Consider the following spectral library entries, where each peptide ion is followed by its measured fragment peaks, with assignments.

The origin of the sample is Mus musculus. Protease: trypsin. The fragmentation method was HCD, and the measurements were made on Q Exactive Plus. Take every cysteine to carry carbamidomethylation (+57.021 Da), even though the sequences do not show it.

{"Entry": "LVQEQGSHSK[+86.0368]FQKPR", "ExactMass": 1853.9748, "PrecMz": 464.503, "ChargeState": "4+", "ms2": {"976.562": [55, "y7"], "889.529": [28, "y6"], "813.411": [15, "y13-17^2"], "767.406": 23, "758.392": [11, "y12^2 iso1"], "757.896": [10, "y12^2"], "749.391": [20, "y12-18^2 iso1"], "748.886": [15, "y12-18^2"], "740.381": 10, "684.860": [47, "y11-17^2"], "684.363": [20, "y11-18^2"], "680.375": 16, "676.389": 17, "675.852": 13, "675.397": [49, "y5"], "629.341": [33, "y10^2"], "620.335": [10, "y10-18^2"], "600.829": [10, "y9^2"], "563.318": 11, "557.314": [24, "y8^2"], "548.310": [9, "y8-18^2"], "542.614": 34, "542.279": 22, "537.271": 12, "536.937": 10, "536.610": 17, "536.275": 12, "530.930": 8, "528.328": [36, "y4"], "511.297": [9, "y4-17"], "488.784": [11, "y7^2"], "466.242": 19, "456.908": 17, "431.088": 12, "400.269": [31, "y3"], "369.145": 10, "365.157": 9, "361.027": 40, "360.030": 12, "359.028": 10, "272.172": [53, "y2"], "258.110": [11, "internal QE"], "255.146": [10, "y2-17"], "241.082": 19, "240.099": [18, "internal QE-18"], "230.115": [10, "internal QE-28"], "228.136": [8, "internal VQ"], "225.099": [11, "internal SH"], "213.161": [17, "b2"], "213.088": 15, "212.104": 12, "195.077": 19, "187.145": 9, "185.165": [100, "a2"], "175.120": [26, "y1"], "170.118": 36, "152.107": 17, "147.113": 8, "136.076": 29, "129.103": 31, "129.066": 17, "120.081": [24, "Imm-F"], "117.102": 12, "110.072": [51, "Imm-H"]}}
How sure: 90%

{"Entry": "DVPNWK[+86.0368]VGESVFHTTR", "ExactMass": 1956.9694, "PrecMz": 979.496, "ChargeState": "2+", "ms2": {"1934.970": 7, "1534.823": 4, "1532.794": [10, "y12"], "1347.698": 19, "1346.714": [37, "y11"], "1328.703": [4, "y11-18"], "1132.579": [80, "y10"], "1127.639": 5, "1115.553": [4, "y10-17"], "1033.511": [100, "y9"], "1016.485": [7, "y9-17"], "1015.500": [5, "y9-18"], "989.479": 5, "976.484": [14, "y8"], "958.489": [7, "y8-18"], "923.435": 6, "885.514": 6, "872.944": [9, "y14^2 iso1"], "872.442": [7, "y14^2"], "863.956": 5, "853.410": 4, "847.449": [25, "y7"], "826.417": [4, "b6"], "760.400": 7, "758.381": [6, "y12-17^2"], "711.381": [8, "internal PNWK[+86.0368]V"], "709.315": 6, "673.857": [5, "y11^2"], "661.343": [15, "y5"], "612.318": [22, "internal PNWK[+86.0368]"], "595.293": 5, "584.320": 11, "567.288": 5, "515.268": 7, "514.276": [16, "y4"], "500.287": [6, "internal WK[+86.0368]V"], "497.245": [6, "y4-17"], "426.237": 4, "415.209": 8, "401.219": [7, "internal WK[+86.0368]"], "398.184": [35, "internal PNW"], "377.216": [12, "y3"], "373.218": 4, "370.189": 11, "312.157": [7, "b3"], "276.166": [5, "y2"], "273.135": 4, "272.199": 5, "212.104": [69, "internal PN"], "187.145": 13, "187.108": [14, "a2"], "185.129": 6, "184.108": [5, "internal PN-28"], "175.119": [11, "y1"], "173.484": 18, "170.118": 27, "167.081": 7, "159.092": [11, "Imm-W"], "157.133": 6, "156.102": 7, "152.107": 5, "129.102": 11, "120.081": [5, "Imm-F"], "110.071": [11, "Imm-H"]}}
How sure: 90%

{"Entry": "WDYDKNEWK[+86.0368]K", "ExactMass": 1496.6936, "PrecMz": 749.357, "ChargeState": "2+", "ms2": {"1323.608": 5, "1311.634": [13, "y9"], "1196.604": [15, "y8"], "1165.507": 4, "1137.475": [8, "b8"], "1120.439": [6, "b8-17"], "1092.439": 4, "1033.533": [19, "y7"], "1015.508": 3, "951.387": [10, "b7"], "934.362": [12, "b7-17"], "923.391": [4, "a7"], "918.508": [14, "y6"], "887.422": 5, "836.359": 4, "805.315": [8, "b6-17"], "790.413": [21, "y5"], "773.392": [6, "y5-17"], "772.401": [5, "y5-18"], "740.839": [5, "p-17^2"], "726.849": 4, "676.369": [9, "y4"], "673.292": 4, "658.358": [5, "y4-18"], "656.316": [11, "y9^2"], "650.282": 4, "644.302": [5, "internal NEWK[+86.0368]"], "598.807": [12, "y8^2"], "580.207": [4, "b4"], "563.183": 6, "558.265": 4, "547.327": [19, "y3"], "541.330": 8, "517.274": [4, "y7^2"], "486.295": 4, "459.758": [7, "y6^2"], "430.171": [8, "internal NEW"], "401.221": [6, "internal WK[+86.0368]"], "373.225": [4, "internal WK[+86.0368]-28"], "361.246": [41, "y2"], "343.235": [8, "y2-18"], "302.114": [25, "b2"], "285.088": 33, "279.099": [4, "internal DY"], "274.119": [5, "a2"], "251.103": [10, "internal DY-28"], "244.129": [6, "internal DK"], "244.096": [6, "internal NE"], "226.119": 6, "214.098": 6, "202.087": 12, "187.145": 13, "173.477": 5, "170.118": 45, "170.061": 14, "159.092": [100, "Imm-W"], "158.061": 13, "152.107": 11, "147.113": [27, "y1"], "136.076": [29, "Imm-Y"], "132.081": 13, "130.087": [22, "y1-17"], "130.065": 41, "129.103": [36, "y1-18"]}}
How sure: 90%

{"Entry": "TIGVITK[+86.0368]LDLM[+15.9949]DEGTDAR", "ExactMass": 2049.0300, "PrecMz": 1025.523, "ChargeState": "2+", "ms2": {"1679.799": [5, "y14"], "1615.846": 17, "1566.723": [13, "y13"], "1504.716": 5, "1502.730": [37, "y13-64"], "1465.694": [11, "y12"], "1401.680": [18, "y12-64"], "1251.553": [30, "y11"], "1207.578": 5, "1187.558": [41, "y11-64"], "1138.472": [34, "y10"], "1074.469": [47, "y10-64"], "1023.449": [15, "y9"], "959.449": [26, "y9-64"], "930.445": 5, "910.363": [9, "y8"], "846.361": [9, "y8-64"], "763.324": [16, "y7"], "728.732": 5, "648.295": [45, "y6"], "585.359": [5, "b6"], "573.265": 5, "569.346": 5, "567.348": [9, "b6-18"], "541.299": 36, "519.253": [18, "y5"], "484.312": [5, "b5"], "466.305": [8, "b5-18"], "454.269": 10, "444.246": 7, "443.252": [7, "internal K[+86.0368]LD"], "436.254": 7, "429.271": [12, "internal ITK[+86.0368]"], "411.261": [10, "internal ITK[+86.0368]-18"], "399.225": 5, "398.204": 5, "385.246": 6, "371.230": [36, "b4"], "361.185": [5, "y3"], "353.220": [22, "b4-18"], "343.234": [41, "a4"], "316.187": [15, "internal TK[+86.0368]"], "298.176": [9, "internal TK[+86.0368]-18"], "297.156": 6, "284.561": 5, "280.165": 5, "272.161": [93, "b3"], "270.182": [13, "internal IGV"], "254.152": [6, "b3-18"], "246.157": [90, "y2"], "242.185": 5, "225.162": 6, "215.140": [57, "b2"], "214.120": 8, "197.129": [7, "b2-18"], "187.145": [100, "a2"], "186.124": 7, "175.120": [18, "y1"], "170.118": 31, "149.817": 23, "149.803": 10, "129.102": 16, "120.081": 5, "110.071": 5}}
How sure: 90%

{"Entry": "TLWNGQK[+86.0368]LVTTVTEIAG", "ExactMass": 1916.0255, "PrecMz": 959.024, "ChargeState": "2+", "ms2": {"1209.670": [21, "b10-18"], "1126.615": [38, "b9"], "1109.604": [26, "b9-17"], "1108.626": [20, "b9-18"], "1027.557": [56, "b8"], "1010.555": 24, "1009.549": [15, "b8-18"], "993.519": 16, "992.523": 13, "914.479": [51, "b7"], "912.494": [13, "b16-18^2"], "897.460": [28, "b7-17"], "896.477": [24, "b7-18"], "895.473": 16, "879.443": 19, "813.433": 18, "726.421": 17, "717.383": 13, "700.348": [22, "b6"], "683.324": [23, "b6-17"], "656.349": [18, "b11-17^2"], "655.866": [22, "b11-18^2"], "647.354": 19, "646.855": 12, "614.344": [14, "b10^2"], "589.314": [13, "y6"], "564.325": 12, "563.815": [22, "b9^2"], "515.262": [15, "b4"], "514.271": 33, "458.242": 21, "457.743": 19, "401.220": [21, "b3"], "385.209": 35, "344.182": [25, "internal TEI"], "343.199": [15, "internal QK[+86.0368]"], "328.224": [16, "internal K[+86.0368]L"], "312.156": 16, "301.131": [21, "internal WN"], "284.161": 65, "284.104": 14, "266.151": 15, "260.162": [13, "y3"], "243.135": [12, "internal EI"], "231.098": [69, "internal TE"], "215.139": [53, "b2"], "213.088": [14, "internal TE-18"], "203.103": [53, "internal TT"], "201.124": [22, "internal VT"], "197.128": [15, "b2-18"], "187.145": [85, "a2"], "185.129": [19, "internal IA"], "185.093": [24, "internal TT-18"], "183.113": [29, "internal VT-18"], "173.480": 27, "173.128": [30, "internal VT-28"], "170.118": 42, "167.082": 15, "159.092": [100, "Imm-W"], "152.107": 14, "136.076": 18, "120.081": 33, "110.071": 17, "102.055": [17, "Imm-E"]}}
How sure: 90%